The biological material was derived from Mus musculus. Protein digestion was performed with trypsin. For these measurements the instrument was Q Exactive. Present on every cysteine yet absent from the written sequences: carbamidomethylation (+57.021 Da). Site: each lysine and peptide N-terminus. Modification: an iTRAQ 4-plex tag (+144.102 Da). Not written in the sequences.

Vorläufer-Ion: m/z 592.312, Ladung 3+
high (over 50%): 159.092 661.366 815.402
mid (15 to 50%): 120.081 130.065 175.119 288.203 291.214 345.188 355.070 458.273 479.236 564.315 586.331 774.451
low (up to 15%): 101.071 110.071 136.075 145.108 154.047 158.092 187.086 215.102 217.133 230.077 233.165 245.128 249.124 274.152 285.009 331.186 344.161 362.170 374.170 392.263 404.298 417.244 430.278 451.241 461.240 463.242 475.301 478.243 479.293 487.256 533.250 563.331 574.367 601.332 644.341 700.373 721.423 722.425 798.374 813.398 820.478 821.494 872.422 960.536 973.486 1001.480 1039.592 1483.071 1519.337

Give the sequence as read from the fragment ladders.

The precursor is at m/z 592.312, its charge is 3+, and its neutral mass is 1773.914 Da.

The y series goes from the C-terminus, and its starting value is water plus a proton (19.018):
y1 175.119: +156.101 = R
y2 288.203: +113.084 = L/I
y3 417.244: +129.041 = E
y4 564.315: +147.071 = F
y5 661.366: +97.051 = P
y6 774.451: +113.085 = L/I
y7 960.536: +186.085 = W
Subtracting the last y ion from MH+: 814.39 = an unread stretch

b ions, from the N-terminus, starting at a proton (1.007):
b1 274.152: +273.145 = E with the terminal +144.10
b2 345.188: +71.036 = A
b3 458.273: +113.085 = L/I
b4 586.331: +128.058 = Q
b5 700.373: +114.042 = N
b6 815.402: +115.029 = D
b7 1001.480: +186.078 = W

The peptide assignment is EALQNDWLPFELR, for which the calculated mass is 1773.917 Da. The ladders do not distinguish L from I.

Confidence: very strong
Identified fragments: y1 +R = 175.119, y2 +L = 288.203, y3 +E = 417.244, y4 +F = 564.315, y5 +P = 661.366, y5++ = 331.186, y6 +L = 774.451, y7 +W = 960.536, b1 +E = 274.152, b2 +A = 345.188, b3 +L = 458.273, b4 +Q = 586.331, b5 +N = 700.373, b6 +D = 815.402, b7 +W = 1001.480, y1-NH3 = 158.092, y5-NH3 = 644.341, b6-NH3 = 798.374, a3 = 430.278, a7 = 973.486, int. PF-CO = 217.133, int. ND = 230.077, int. PF = 245.128, int. PFE = 374.170, int. LPFE = 487.256, imm(Q) = 101.071, imm(F) = 120.081, imm(W) = 159.092, tag ion = 145.108